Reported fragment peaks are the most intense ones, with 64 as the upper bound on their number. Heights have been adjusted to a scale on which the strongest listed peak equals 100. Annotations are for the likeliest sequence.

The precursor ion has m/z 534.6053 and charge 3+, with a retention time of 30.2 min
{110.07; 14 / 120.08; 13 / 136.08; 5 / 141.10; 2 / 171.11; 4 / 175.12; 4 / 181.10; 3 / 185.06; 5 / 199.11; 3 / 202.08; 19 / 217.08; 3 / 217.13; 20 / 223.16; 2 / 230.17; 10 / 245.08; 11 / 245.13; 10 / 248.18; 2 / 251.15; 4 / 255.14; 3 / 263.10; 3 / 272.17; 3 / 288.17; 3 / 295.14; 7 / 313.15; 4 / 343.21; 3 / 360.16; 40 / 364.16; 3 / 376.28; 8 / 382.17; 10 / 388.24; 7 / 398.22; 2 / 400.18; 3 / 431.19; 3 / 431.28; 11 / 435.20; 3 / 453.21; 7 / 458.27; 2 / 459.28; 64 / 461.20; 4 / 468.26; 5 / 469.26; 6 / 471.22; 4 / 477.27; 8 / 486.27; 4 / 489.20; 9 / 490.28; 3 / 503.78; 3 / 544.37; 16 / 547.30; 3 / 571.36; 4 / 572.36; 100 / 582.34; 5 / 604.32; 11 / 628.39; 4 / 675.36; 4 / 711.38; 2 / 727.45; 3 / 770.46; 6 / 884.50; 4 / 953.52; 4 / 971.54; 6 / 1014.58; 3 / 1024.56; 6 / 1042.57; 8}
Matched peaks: 175.12 y(1) | 272.17 y(2) | 343.21 y(3) | 490.28 y(4) | 547.30 y(5) | 604.32 y(6) | 675.36 y(7) | 251.15 b(2) | 398.22 b(3) | 469.26 b(4) | 582.34 b(5) | 711.38 b(6) | 255.14 y(2)-NH3 | 223.16 a(2) | 110.07 imm(H) | 120.08 imm(F)
Putative IDs:
- HLFAIETDAGGFAPR: 0.90
Theoretical neutral mass: 1600.7998 Da
Backbone bonds with an ion: 12 of 14
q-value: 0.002
Measured neutral mass: 1600.794 Da
Residues the ladder does not order: H1-L2, T7-D8

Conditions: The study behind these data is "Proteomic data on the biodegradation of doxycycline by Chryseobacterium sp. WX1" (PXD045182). The sample was sourced from Chryseobacterium sp. P567. Protein digestion was performed with trypsin. Instrument: Orbitrap Exploris 480 (fragmentation by HCD).